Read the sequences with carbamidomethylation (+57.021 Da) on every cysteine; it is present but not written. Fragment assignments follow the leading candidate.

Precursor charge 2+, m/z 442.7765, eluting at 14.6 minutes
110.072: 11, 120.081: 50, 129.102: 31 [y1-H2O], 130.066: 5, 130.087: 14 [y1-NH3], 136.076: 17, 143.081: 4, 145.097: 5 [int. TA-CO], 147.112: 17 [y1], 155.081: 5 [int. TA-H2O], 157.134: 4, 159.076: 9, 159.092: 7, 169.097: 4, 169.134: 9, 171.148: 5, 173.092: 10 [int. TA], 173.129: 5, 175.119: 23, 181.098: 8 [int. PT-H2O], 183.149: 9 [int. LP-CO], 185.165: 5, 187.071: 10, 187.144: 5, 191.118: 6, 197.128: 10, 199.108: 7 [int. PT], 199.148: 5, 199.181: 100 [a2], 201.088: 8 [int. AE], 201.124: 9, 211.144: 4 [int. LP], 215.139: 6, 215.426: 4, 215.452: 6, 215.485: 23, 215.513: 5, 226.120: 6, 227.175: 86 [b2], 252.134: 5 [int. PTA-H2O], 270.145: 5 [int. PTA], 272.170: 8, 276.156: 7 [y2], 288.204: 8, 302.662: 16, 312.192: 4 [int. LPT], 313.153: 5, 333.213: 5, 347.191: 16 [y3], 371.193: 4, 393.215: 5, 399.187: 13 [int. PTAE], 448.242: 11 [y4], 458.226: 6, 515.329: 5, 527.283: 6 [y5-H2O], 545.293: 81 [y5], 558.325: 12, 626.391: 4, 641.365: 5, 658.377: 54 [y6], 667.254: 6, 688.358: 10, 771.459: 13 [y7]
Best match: ILLPTAEK [99%]
Error: +0.7 ppm; Source protein: Aminopeptidase (BRADI_4g28767v3, A0A0Q3ER89); Residues: 670-677; Observed mass: 883.538 Da

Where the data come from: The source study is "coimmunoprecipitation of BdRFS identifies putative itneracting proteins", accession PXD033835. Derived from Brachypodium distachyon. Sample conditions: material: leaf; health: healthy; extract: co-immunoprecipitation eluate, in-gel trypsin digest. Enzyme used for proteolysis: trypsin. Fragment spectra were generated by HCD and measured on Q Exactive HF.